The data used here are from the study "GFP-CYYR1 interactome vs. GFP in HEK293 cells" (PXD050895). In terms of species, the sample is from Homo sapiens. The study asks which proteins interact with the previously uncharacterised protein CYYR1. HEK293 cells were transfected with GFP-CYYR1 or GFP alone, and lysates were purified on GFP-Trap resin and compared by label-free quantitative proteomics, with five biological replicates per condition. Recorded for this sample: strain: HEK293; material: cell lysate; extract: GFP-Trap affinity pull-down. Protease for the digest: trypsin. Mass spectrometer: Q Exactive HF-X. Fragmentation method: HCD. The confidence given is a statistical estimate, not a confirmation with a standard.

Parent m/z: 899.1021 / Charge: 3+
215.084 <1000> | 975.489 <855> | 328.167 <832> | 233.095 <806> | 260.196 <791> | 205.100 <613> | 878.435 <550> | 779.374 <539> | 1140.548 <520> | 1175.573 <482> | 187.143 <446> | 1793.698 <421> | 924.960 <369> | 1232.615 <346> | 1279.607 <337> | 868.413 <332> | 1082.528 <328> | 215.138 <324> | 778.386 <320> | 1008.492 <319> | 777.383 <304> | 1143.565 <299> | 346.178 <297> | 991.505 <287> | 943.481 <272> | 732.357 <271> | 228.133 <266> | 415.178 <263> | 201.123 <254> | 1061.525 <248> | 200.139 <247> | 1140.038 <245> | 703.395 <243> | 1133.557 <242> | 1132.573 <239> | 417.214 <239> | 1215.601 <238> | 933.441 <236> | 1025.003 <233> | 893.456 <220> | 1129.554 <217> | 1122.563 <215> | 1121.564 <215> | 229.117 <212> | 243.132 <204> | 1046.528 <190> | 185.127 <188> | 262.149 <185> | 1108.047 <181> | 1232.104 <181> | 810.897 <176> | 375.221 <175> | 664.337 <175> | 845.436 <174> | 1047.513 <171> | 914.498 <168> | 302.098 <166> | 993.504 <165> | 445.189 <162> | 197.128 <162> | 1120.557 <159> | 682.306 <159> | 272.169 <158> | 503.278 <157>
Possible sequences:
- MTLADDVTLDDLIM(+15.99)AKDDLSGADIK	0.99
Bonds covered: 17 of 24
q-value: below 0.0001
Protein: 26S proteasome regulatory subunit 4 (PSMC1, P62191)
Location: 372-396
Organism: Homo sapiens
Precursor neutral mass: 2694.284 Da
Assigned peaks: 215.084 [b2-H2O]; 975.489 [y18(2+)]; 328.167 [b3-H2O]; 233.095 [b2]; 260.196 [y2]; 205.100 [a2]; 1140.548 [y21(2+) isotope]; 1175.573 [y22(2+)]; 187.143 [int TL-CO]; 924.960 [y17(2+)]; 1232.615 [y23(2+) isotope]; 1279.607 [y12]; 868.413 [y16(2+)]; 1082.528 [y20(2+)]; 215.138 [int TL]; 1143.565 [y22-CH4SO(2+)]; 346.178 [b3]; 943.481 [y18-CH4SO(2+)]; 415.178 [int LADD]; 201.123 [int VT]; 1061.525 [y10]; 200.139 [int AK]; 1140.038 [y21(2+)]; 703.395 [y7]; 1132.573 [y11]; 417.214 [b4]; 933.441 [y9]; 1025.003 [y19(2+)]; 229.117 [int LD]; 185.127 [int LA]; 1108.047 [y21-CH4SO(2+)]; 1232.104 [y23(2+)]; 810.897 [y15(2+)]; 375.221 [y3]; 302.098 [int ADD]; 445.189 [int TLDD]; 197.128 [int TL-H2O]; 503.278 [y5]